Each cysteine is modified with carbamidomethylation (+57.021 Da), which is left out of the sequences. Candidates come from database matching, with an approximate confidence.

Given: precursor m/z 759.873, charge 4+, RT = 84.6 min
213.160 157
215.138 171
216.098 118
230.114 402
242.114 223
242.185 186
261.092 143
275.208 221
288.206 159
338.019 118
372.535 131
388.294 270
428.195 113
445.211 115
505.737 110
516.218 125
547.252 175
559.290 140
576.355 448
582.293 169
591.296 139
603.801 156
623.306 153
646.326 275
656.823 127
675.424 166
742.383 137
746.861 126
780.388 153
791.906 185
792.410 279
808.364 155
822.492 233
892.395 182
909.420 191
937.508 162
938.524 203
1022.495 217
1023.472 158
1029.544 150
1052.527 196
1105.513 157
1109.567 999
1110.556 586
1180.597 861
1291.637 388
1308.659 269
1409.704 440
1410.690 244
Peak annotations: 215.138 internal LT | 216.098 internal SQ | 230.114 internal QT | 242.114 b3-H2O | 242.185 internal LK | 275.208 y2 | 388.294 y3 | 445.211 b5 | 505.737 b11^2+ | 547.252 b12-H2O^2+ | 576.355 y5 | 582.293 y11-NH3^2+ | 603.801 b13-H2O^2+ | 646.326 y12-NH3^2+ | 675.424 y6 | 822.492 y7 | 937.508 y8 | 1052.527 y9 | 1109.567 y10 | 1180.597 y11 | 1291.637 y12-NH3 | 1308.659 y12 | 1409.704 y13
Best candidate: TTGNAGGSHNLTLTSSQTQAGDDFVGMLKK (probable, 90%)
Mods: none
Formula: C126H206N38O47S
Calculated monoisotopic mass: 3035.4618 Da
Matched intensity: 59%
Protein: Peptidase required for the maturation and secretion of the antibiotic peptide MccB17 (pmbA, Q1LK79)
Protein's organism: Cupriavidus metallidurans
Observed mass: 3035.463 Da
Order not shown by the fragments: T1-A5, G6-L11, T12-Q17, G26-M27

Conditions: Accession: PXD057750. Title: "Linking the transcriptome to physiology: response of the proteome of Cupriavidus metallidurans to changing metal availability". The biological material was derived from Cupriavidus metallidurans CH34. Conditions of this sample: medium: Tris-buffered mineral salt medium with sodium gluconate. The proteins were cleaved with trypsin. MS2 spectra: HCD, acquired on Orbitrap Exploris 480.